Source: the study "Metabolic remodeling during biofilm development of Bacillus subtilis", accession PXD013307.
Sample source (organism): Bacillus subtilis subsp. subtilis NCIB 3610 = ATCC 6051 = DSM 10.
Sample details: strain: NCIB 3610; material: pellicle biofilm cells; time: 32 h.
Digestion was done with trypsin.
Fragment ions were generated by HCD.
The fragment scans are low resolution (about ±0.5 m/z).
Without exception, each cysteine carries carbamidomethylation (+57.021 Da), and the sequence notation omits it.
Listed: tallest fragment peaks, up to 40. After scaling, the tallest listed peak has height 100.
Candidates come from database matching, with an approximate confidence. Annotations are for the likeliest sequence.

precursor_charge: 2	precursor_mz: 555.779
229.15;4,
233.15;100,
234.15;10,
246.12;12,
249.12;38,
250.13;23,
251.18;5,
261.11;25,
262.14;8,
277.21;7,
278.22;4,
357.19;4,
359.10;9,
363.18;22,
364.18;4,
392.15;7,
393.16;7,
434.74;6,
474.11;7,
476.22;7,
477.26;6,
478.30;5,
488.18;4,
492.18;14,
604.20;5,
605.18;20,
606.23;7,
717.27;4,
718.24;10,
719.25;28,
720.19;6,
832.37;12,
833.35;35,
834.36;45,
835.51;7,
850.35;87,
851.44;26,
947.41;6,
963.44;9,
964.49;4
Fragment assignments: 262.14 [y2] | 363.18 [y3] | 492.18 [y4] | 605.18 [y5] | 719.25 [y6] | 850.35 [y7] | 963.44 [y8] | 261.11 [b2] | 392.15 [b3] | 474.11 [y4-H2O] | 833.35 [y7-NH3] | 488.18 [b4-H2O] | 947.41 [b8-NH3] | 233.15 [a2] | 832.37 [b7-NH3 or y7-H2O] | 606.23 [y5 iso1] | 720.19 [y6 iso1] | 851.44 [y7 iso1]
Shortlist:
- FIMNIETDK	almost certain, 99%
Modifications: none
Molecular formula: C49H79N11O16S
Calculated monoisotopic mass: 1109.5427 Da
Cleavages seen: 7 of 8
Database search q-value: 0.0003
Residues whose order the peaks leave open: D8-K9